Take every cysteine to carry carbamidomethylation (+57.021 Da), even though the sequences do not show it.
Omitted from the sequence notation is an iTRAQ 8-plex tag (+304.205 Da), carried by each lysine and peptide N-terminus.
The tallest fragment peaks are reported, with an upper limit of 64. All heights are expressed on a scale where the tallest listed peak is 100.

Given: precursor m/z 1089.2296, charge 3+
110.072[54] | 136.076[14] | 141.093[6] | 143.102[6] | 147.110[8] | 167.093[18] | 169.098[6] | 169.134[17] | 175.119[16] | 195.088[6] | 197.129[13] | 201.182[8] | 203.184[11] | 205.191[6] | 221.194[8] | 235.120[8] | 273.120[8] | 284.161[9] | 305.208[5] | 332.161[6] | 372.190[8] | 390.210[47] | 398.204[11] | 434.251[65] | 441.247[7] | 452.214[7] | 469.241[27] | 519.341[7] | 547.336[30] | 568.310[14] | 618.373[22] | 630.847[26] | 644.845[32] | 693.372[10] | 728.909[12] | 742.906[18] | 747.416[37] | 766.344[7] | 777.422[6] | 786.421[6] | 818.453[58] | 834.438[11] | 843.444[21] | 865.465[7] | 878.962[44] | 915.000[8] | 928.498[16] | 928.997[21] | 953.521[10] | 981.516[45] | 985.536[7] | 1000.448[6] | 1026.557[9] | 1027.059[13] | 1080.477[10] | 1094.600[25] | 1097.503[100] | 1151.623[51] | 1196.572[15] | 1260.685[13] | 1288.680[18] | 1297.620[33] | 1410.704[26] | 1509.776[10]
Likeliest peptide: EIAEAYLGHPVSNAVITVPAYFNDSQR
Confidence: very high
Elemental formula: C140[13C]7H225N38[15N]O45
Calculated mass: 3264.6722 Da
Explained intensity: 89%
Bonds covered: 22 of 26
Neutral mass: 3264.667 Da
Residues whose order the peaks leave open: A20-Y21, F22-D24, S25-Q26
Annotated peaks:
110.072[54] "immonium H" | 136.076[14] "immonium Y" | 141.093[6] "unknown" | 143.102[6] "unknown" | 147.110[8] "unknown" | 167.093[18] "internal GH-CO" | 169.098[6] "internal PA" | 169.134[17] "internal PV-CO" | 175.119[16] "y1" | 195.088[6] "internal GH" | 197.129[13] "internal PV" | 201.182[8] "unknown" | 203.184[11] "unknown" | 205.191[6] "unknown" | 221.194[8] "unknown" | 235.120[8] "internal HP" | 273.120[8] "internal SNA" | 284.161[9] "internal PVS" | 305.208[5] "unknown" | 332.161[6] "internal PAY" | 372.190[8] "internal VSNA" | 390.210[47] "y3" | 398.204[11] "internal PVSN" | 434.251[65] "b1" | 441.247[7] "unknown" | 452.214[7] "unknown" | 469.241[27] "internal PVSNA" | 519.341[7] "a2" | 547.336[30] "b2" | 568.310[14] "internal PVSNAV" | 618.373[22] "b3" | 630.847[26] "unknown" | 644.845[32] "b9 2+" | 693.372[10] "b10 2+" | 728.909[12] "unknown" | 742.906[18] "b11 2+" | 747.416[37] "b4" | 766.344[7] "y6" | 777.422[6] "b12-H2O 2+" | 786.421[6] "b12 2+" | 818.453[58] "b5" | 834.438[11] "b13-H2O 2+" | 843.444[21] "b13 2+" | 865.465[7] "unknown" | 878.962[44] "b14 2+" | 915.000[8] "unknown" | 928.498[16] "b15 2+" | 928.997[21] "b15 2+ M+1" | 953.521[10] "a6" | 981.516[45] "b6" | 985.536[7] "unknown" | 1000.448[6] "y8" | 1026.557[9] "b17-H2O 2+" | 1027.059[13] "b17-NH3 2+" | 1080.477[10] "y9-NH3" | 1094.600[25] "b7" | 1097.503[100] "y9" | 1151.623[51] "b8" | 1196.572[15] "y10" | 1260.685[13] "a9" | 1288.680[18] "b9" | 1297.620[33] "y11" | 1410.704[26] "y12" | 1509.776[10] "y13"

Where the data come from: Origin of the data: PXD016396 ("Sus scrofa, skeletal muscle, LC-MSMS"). The sample originates from Sus scrofa domesticus. Experimental condition: run type: fraction series; strain: Duroc x Landrace x Large White crossbred; material: longissimus dorsi skeletal muscle; multiplexed diets: control (1.31% lysine), lysine deficiency (0.83% lysine), lysine rescue, pooled reference; fraction: 8. For digestion, trypsin was used. Instrument: Orbitrap Fusion (fragmentation by HCD).